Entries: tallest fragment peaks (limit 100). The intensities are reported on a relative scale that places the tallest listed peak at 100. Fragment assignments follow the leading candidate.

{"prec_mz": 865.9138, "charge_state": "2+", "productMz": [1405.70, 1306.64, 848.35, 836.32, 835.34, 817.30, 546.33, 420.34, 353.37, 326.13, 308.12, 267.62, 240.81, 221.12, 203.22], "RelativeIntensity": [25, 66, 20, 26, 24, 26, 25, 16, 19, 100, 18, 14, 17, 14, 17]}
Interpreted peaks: y5 = 546.33, y12 = 1306.64, y13 +V = 1405.70, b3 +GMH = 326.13, b3-H2O = 308.12
Plausible peptides: {"GMHVDC[Carbamidomethyl]TLAAEGQTLK": "60%", "something unlisted": "40%"}
Measured neutral mass: 1729.813 Da

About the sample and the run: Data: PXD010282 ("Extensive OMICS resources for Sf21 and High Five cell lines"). Organisms in this study: Spodoptera frugiperda and Trichoplusia ni. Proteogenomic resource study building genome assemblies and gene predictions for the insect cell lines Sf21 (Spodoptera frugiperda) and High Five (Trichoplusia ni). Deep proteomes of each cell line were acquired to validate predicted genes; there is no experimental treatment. The sample: strain: High Five; material: cells; extract: tryptic peptides, high pH reversed-phase prefractionated; method: MaxQuant Andromeda peak list, HCD FTMS. Protein cleavage by trypsin. Processing: isotope clusters collapsed and converted to charge 1; other peaks left as measured.